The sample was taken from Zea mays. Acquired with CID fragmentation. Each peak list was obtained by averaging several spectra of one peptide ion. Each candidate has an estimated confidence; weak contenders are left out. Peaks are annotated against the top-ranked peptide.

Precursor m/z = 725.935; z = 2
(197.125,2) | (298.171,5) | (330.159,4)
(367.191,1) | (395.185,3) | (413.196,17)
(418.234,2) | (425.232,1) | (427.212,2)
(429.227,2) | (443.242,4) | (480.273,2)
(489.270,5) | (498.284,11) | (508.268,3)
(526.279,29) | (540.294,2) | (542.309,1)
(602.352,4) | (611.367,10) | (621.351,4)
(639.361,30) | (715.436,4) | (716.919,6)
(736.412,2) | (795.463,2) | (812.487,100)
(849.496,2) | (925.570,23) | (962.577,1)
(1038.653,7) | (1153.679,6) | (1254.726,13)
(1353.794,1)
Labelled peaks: b2 197.125 | b3 298.171 | int. TDL 330.159 | b4-H2O 395.185 | b4 413.196 | y4 418.234 | int. VTDL 429.227 | int. TDLL 443.242 | y5 489.270 | a5 498.284 | b5-H2O 508.268 | b5 526.279 | y6 602.352 | a6 611.367 | b6-H2O 621.351 | b6 639.361 | y7 715.436 | p-H2O++ 716.919 | b7 736.412 | y8-NH3 795.463 | y8 812.487 | b8 849.496 | y9 925.570 | b9 962.577 | y10 1038.653 | y11 1153.679 | y12 1254.726 | y13 1353.794
Candidate: PVTDLLPIIASGVR
Match confidence: very strong
Elemental formula: C66H115N17O19